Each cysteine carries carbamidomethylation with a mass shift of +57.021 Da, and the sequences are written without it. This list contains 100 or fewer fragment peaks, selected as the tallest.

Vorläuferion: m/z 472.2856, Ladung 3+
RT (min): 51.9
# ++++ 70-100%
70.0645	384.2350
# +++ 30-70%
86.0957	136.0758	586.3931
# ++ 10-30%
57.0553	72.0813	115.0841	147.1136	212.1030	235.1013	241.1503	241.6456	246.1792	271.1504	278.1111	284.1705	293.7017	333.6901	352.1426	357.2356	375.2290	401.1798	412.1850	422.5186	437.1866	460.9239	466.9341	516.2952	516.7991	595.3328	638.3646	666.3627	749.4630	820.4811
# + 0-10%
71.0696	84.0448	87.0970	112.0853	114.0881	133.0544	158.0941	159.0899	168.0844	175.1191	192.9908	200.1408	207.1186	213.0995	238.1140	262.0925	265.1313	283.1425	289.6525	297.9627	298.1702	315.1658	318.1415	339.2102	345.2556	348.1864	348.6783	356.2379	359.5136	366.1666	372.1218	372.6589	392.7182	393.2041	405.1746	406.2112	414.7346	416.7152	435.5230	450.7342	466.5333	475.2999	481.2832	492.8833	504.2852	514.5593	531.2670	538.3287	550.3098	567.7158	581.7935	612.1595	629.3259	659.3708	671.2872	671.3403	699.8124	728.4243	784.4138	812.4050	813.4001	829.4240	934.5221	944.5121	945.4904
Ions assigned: 70.0645 is imm. P | 72.0813 is imm. V | 84.0448 is imm. Q-NH3 | 86.0957 is imm. L/I | 112.0853 is imm. R-NH3 | 136.0758 is imm. Y | 147.1136 is y(1) | 212.1030 is internal PN | 241.1503 is b(4) 2+ | 246.1792 is y(2) | 271.1504 is b(2) | 289.6525 is b(5)-NH3 2+ | 293.7017 is y(5) 2+ | 298.1702 is b(5) 2+ | 333.6901 is b(6) 2+ | 345.2556 is y(3) | 356.2379 is a(3) | 375.2290 is y(6) 2+ | 384.2350 is b(3) | 406.2112 is b(7)-H2O 2+ | 481.2832 is b(4) | 516.2952 is y(9) 2+ | 516.7991 is y(9) 2+ isotope | 586.3931 is y(5) | 595.3328 is b(5) | 666.3627 is b(6) | 749.4630 is y(6) | 812.4050 is b(7)-NH3 | 820.4811 is y(7) | 829.4240 is b(7) | 934.5221 is y(8)
Assignment: RNLPNAYIQVVK - high, 90%
Modifications: none; Monoisotopic mass: 1413.8092 Da; Explained intensity: 55%; Bond coverage: 9 of 11; Measured neutral mass: 1413.835 Da

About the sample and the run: Sample organism: Haloferax mediterranei ATCC 33500. Sample details: strain: R-4 (ATCC 33500); material: membrane fraction (detergent micelles); genotype: wild type; treatment: anaerobic with 50 mM nitrate (denitrifying); time: 6 days anaerobic incubation; medium: 20% salt water with 0.5% yeast extract; extract: Triton X-100 solubilised membrane proteins; method: reversed-phase peptide LC, positive ESI QTOF, Auto MS/MS. Protease: trypsin. Fragmentation mode: CID.